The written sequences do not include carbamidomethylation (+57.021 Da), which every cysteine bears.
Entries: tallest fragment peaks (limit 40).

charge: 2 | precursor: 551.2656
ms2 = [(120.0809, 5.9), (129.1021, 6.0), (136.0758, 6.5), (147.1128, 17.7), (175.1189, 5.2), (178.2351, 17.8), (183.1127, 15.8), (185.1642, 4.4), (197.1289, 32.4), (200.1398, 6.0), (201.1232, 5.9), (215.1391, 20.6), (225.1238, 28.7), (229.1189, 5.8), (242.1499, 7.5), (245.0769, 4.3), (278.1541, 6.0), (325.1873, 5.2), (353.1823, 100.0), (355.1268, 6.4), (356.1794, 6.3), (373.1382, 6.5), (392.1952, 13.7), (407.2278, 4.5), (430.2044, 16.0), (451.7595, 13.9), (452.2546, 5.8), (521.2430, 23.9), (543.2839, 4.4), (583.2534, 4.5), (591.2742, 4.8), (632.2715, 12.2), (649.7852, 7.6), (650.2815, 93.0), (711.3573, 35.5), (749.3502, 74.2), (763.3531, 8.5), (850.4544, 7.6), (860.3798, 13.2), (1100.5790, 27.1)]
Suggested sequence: [Gln->pyro-Glu]-QLQVEENMK (prob. 99%)
Modifications: cyclisation to pyroglutamate on the N-terminus
Calculated mass: 1100.5172 Da
Mass error: -0.5 ppm
Bond coverage: 7 of 8
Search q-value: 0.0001
Stretches of unproven order: Q1-L2
Ions assigned:
* 147.1128 = y1
* 278.1541 = y2
* 392.1952 = y3
* 521.2430 = y4
* 650.2815 = y5
* 749.3502 = y6
* 225.1238 = b2
* 353.1823 = b3
* 452.2546 = b4
* 129.1021 = y1-H2O
* 632.2715 = y5-H2O
* 860.3798 = y7-NH3
* 430.2044 = y7-H2O++
* 197.1289 = a2
* 325.1873 = a3
* 201.1232 = internal VE-CO
* 229.1189 = internal VE
* 242.1499 = internal LQ
* 355.1268 = internal EEN-H2O
* 373.1382 = internal EEN

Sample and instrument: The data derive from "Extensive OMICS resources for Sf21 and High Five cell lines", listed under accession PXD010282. The study's record names Spodoptera frugiperda and Trichoplusia ni. Conditions of this sample: strain: High Five; material: cells; extract: tryptic peptides, high pH reversed-phase prefractionated; method: MaxQuant Andromeda peak list, HCD FTMS. The peptides come from proteins digested with trypsin. Note that fragments of known charge are reported as if singly charged.